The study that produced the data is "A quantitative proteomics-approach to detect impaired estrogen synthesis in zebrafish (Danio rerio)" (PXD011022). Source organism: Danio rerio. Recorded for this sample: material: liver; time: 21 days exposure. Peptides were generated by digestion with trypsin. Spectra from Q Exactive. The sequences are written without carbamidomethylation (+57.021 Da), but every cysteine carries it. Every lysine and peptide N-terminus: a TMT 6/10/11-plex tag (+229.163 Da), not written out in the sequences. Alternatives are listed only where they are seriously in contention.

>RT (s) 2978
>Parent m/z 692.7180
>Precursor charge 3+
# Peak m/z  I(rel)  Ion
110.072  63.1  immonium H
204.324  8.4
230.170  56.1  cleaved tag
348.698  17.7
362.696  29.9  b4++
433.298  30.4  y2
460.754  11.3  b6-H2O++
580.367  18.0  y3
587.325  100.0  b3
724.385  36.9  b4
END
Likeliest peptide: ELDHLTVSGDVTFGK
P(correct): 85%
Close rivals: nothing close
Mods: only the fixed ones; Calculated monoisotopic mass: 2075.1305 Da; Mass error: +0.8 ppm; Share of listed intensity explained: 93%; Bond coverage: 4 of 14; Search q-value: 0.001; Termini: one end was not made by the enzyme; Order taken from the database: E1-D3, L5-T12, G14-K15